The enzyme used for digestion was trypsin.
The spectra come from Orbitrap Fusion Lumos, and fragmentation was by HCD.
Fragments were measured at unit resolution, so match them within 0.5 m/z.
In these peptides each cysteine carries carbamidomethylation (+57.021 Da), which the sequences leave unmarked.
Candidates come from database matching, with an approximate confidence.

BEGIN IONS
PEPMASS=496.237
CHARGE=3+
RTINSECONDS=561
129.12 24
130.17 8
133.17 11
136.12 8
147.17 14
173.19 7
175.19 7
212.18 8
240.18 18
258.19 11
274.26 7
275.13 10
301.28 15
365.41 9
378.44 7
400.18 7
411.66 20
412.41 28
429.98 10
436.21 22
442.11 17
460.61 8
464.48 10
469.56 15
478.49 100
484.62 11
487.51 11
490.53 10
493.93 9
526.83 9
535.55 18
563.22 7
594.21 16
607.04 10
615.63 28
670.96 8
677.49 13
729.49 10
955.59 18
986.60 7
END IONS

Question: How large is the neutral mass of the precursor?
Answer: 1485.689 Da, which is the difference m/z − 1.00728 multiplied by 3.

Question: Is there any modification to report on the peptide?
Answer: No, none to report.

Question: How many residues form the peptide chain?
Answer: The peptide has 12 residues.

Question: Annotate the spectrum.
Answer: 147.17 is y1 | 729.49 is y6 | 365.41 is y6^2 | 429.98 is y7^2 | 955.59 is y8 | 478.49 is y8^2 | 535.55 is y9^2 | 615.63 is y10^2 | 258.19 is b2 | 129.12 is y1-H2O | 469.56 is y8-H2O^2 | 240.18 is b2-H2O | 400.18 is b3-H2O | 490.53 is parent-H2O^3

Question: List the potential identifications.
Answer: EQCNPETRPVEK 99%

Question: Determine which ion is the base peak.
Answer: That peak, m/z 478.49, is y8^2: the last 8 residues (PETRPVEK), charge 2+.